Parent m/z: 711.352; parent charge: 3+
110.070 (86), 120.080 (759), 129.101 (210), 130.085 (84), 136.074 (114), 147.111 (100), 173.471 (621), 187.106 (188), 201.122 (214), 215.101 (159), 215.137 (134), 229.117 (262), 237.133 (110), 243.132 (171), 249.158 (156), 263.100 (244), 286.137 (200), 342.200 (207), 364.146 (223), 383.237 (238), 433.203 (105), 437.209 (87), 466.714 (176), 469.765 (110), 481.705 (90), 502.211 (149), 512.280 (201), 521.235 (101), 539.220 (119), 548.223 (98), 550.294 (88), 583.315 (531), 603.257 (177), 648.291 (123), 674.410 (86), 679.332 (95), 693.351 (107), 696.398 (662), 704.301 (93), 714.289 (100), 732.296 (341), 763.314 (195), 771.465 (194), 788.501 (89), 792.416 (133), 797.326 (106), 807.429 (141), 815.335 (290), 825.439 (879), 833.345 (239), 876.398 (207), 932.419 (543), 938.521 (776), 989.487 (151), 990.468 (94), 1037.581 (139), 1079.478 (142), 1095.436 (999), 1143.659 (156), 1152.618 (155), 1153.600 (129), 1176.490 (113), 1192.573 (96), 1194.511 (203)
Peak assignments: {"1095.436": "b9+", "825.439": "y7+", "938.521": "y8+", "120.080": "F immonium", "696.398": "y6+", "583.315": "y5+", "732.296": "b6+", "815.335": "b7-H2O+", "263.100": "internal-FD", "833.345": "b7+", "383.237": "y3+", "364.146": "internal-TFD", "129.101": "y1-H2O+", "342.200": "internal-VLE", "1194.511": "b10+", "512.280": "y4+", "187.106": "internal-DV-CO", "603.257": "b5+", "243.132": "internal-LE", "215.101": "internal-DV", "1152.618": "y10+", "502.211": "b4+", "807.429": "y7-H2O+", "1037.581": "y9+", "215.137": "internal-LE-CO", "539.220": "b9-H2O++", "1176.490": "b10-H2O+", "469.765": "y8++", "237.133": "internal-HV", "147.111": "y1+", "714.289": "b6-H2O+", "548.223": "b9++", "704.301": "a6+", "481.705": "b8-H2O++", "437.209": "internal-AEHV", "110.070": "H immonium", "130.085": "y1-NH3+"}
Likeliest peptide: [Acetyl]-SEKDTETFDVLELAEHVK
Chance of being right: 0.99
Alternative assignments: nothing close
Theoretical neutral mass: 2131.0321 Da | Explained intensity: 67% | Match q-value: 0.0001 | Protein match: FUN14 domain-containing protein 2 (H4Q32_018999, A0ABQ8LK73) | Protein positions: 2-19 | Neutral mass: 2131.034 Da | Order not shown by the fragments: S1-D4, H16-V17

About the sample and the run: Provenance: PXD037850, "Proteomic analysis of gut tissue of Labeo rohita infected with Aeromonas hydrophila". Sample from Labeo rohita. Protease: trypsin. The peptide ions were fragmented by HCD; the mass spectrometer was Orbitrap Fusion.